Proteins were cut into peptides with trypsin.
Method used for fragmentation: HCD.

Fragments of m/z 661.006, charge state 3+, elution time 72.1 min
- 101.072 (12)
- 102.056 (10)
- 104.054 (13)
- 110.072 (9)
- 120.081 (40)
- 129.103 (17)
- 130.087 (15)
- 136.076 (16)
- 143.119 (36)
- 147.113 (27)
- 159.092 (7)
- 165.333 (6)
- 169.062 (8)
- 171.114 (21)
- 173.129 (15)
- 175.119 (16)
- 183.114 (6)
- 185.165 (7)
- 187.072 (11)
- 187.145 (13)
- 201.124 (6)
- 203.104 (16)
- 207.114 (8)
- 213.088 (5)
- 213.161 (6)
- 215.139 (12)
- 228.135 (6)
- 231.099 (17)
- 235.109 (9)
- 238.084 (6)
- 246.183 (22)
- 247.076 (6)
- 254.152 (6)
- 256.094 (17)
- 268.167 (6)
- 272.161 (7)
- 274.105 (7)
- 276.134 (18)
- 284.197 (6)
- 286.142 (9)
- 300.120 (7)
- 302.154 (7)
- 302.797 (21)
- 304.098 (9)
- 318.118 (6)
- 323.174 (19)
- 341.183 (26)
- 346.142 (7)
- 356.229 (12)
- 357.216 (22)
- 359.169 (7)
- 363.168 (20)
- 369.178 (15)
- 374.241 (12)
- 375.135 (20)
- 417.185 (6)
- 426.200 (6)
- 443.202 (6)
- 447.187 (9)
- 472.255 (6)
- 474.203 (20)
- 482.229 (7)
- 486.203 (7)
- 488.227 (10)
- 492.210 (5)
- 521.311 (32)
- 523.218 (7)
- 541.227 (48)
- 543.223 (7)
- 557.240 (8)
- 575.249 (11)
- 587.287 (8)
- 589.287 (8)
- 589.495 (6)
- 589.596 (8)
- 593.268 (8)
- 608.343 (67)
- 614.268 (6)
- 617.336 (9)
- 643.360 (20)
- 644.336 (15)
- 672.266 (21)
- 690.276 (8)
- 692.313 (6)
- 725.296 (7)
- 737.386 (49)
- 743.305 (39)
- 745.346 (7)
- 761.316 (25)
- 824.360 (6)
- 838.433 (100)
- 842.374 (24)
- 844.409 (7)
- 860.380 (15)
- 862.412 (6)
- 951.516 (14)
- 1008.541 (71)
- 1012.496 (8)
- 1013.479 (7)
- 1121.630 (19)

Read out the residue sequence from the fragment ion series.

Precursor: m/z 661.006; charge: 3+; neutral mass: 1979.996 Da.

The y-ion series, read from the C-terminus, with a start of 19.018 (water plus a proton):
y1 147.113: +128.095 = K
y2 246.183: +99.070 = V
y3 374.241: +128.058 = Q
y4 521.311: +147.070 = F
y5 608.343: +87.032 = S
y6 737.386: +129.043 = E
y7 838.433: +101.047 = T
y8 951.516: +113.083 = L/I
y9 1008.541: +57.025 = G
y10 1121.630: +113.089 = L/I
MH+ exceeds the last y ion by 859.37, corresponding to a gap of unknown composition

b series, reading in from the N-terminus, initial value a proton (1.007):
b(n) 187.072: +186.065 = a gap (could be W, or A + D, or E + G, in either order)
b(n) 274.105: +87.033 = S
b(n) 690.276: +416.171 = a gap of unknown composition
b(n) 761.316: +71.040 = A
b(n) 860.380: +99.064 = V

Reading, N- to C-terminus: <gap 186.065>S<gap 416.171>AVLGLTESFQVK (unresolved stretches are given as masses). Read L as L or I.

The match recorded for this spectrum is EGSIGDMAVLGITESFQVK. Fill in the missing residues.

Gap 186.065 -> EG (186.064)
Gap 416.171 -> IGDM (416.173)
Calculated mass 1979.987 Da; observed 1979.996 Da.

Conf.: confident
Marked peaks:
- 101.072: Imm-Q
- 102.056: a1
- 104.054: Imm-M
- 120.081: Imm-F
- 129.103: y1-H2O
- 130.087: y1-NH3
- 143.119: internal IG-CO
- 147.113: y1
- 169.062: b2-H2O
- 171.114: internal IG
- 173.129: internal SI-CO
- 183.114: internal SI-H2O
- 185.165: internal VL-CO
- 187.072: b2
- 187.145: internal IT-CO
- 201.124: internal SI
- 203.104: internal TE-CO
- 207.114: internal SF-CO
- 213.088: internal TE-H2O
- 213.161: internal VL
- 215.139: internal IT
- 228.135: internal QV
- 231.099: internal TE
- 235.109: internal SF
- 246.183: y2
- 247.076: internal DM
- 254.152: internal GIT-H2O
- 256.094: b3-H2O
- 272.161: internal GIT
- 274.105: b3
- 276.134: internal FQ
- 284.197: internal AVL
- 286.142: internal IGD
- 302.154: internal MAV
- 304.098: internal GDM
- 356.229: y3-H2O
- 357.216: y3-NH3
- 363.168: internal SFQ
- 369.178: b4-H2O
- 374.241: y3
- 375.135: internal GDMA
- 417.185: internal IGDM
- 426.200: b5-H2O
- 492.210: internal ESFQ
- 521.311: y4
- 541.227: b6-H2O
- 608.343: y5
- 672.266: b7-H2O
- 690.276: b7
- 737.386: y6
- 743.305: b8-H2O
- 761.316: b8
- 838.433: y7
- 842.374: b9-H2O
- 860.380: b9
- 951.516: y8
- 1008.541: y9
- 1121.630: y10